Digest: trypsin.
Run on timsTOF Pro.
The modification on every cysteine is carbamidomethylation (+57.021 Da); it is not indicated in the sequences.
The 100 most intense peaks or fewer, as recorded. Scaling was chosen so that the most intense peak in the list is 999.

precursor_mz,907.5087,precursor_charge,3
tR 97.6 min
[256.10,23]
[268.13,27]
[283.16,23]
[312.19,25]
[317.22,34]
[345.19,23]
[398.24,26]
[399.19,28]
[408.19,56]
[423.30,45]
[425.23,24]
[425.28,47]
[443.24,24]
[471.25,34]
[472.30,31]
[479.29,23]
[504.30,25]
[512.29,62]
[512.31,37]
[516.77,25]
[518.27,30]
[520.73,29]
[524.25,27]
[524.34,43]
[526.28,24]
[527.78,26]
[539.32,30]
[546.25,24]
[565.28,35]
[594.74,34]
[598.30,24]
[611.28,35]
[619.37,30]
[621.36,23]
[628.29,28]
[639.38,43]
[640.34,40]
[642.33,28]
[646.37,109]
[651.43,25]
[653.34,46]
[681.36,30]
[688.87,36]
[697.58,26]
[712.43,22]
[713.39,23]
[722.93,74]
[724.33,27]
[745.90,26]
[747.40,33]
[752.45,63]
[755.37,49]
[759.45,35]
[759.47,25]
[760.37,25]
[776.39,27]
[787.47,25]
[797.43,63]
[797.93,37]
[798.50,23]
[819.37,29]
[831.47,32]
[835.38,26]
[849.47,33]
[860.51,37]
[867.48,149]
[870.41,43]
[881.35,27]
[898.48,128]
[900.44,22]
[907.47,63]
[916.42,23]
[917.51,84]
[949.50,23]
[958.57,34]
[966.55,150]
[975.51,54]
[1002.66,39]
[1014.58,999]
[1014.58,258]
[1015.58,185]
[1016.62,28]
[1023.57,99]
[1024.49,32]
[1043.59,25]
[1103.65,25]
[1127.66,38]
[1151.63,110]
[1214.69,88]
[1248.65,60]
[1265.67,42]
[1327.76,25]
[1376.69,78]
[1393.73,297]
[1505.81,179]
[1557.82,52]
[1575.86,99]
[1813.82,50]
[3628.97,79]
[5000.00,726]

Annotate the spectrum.
504.30 is y4, 646.37 is y6, 759.45 is y7, 860.51 is y8, 917.51 is y9, 1014.58 is y10, 1127.66 is y11, 1214.69 is y12, 1327.76 is y13, 849.47 is y16^2, 312.19 is b3, 425.28 is b4, 524.34 is b5, 639.38 is b6, 752.45 is b7, 867.48 is b8, 966.55 is b9, 1023.57 is b10, 1151.63 is b11, 1265.67 is b12, 1393.73 is b13, 621.36 is b6-H2O, 1248.65 is b12-NH3, 1376.69 is b13-NH3, 1575.86 is b15-H2O, 423.30 is int PILV, 1015.58 is y10 isotope

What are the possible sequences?
TPILVDLDVGQNQISIPGTIAAMVVR - 98%

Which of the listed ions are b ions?
b3, b4, b5, b6, b7, b8, b9, b10, b11, b12 and b13.

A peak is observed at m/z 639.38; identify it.
Assignment for m/z 639.38: b6, i.e. the first 6 residues (TPILVD), charge 1+.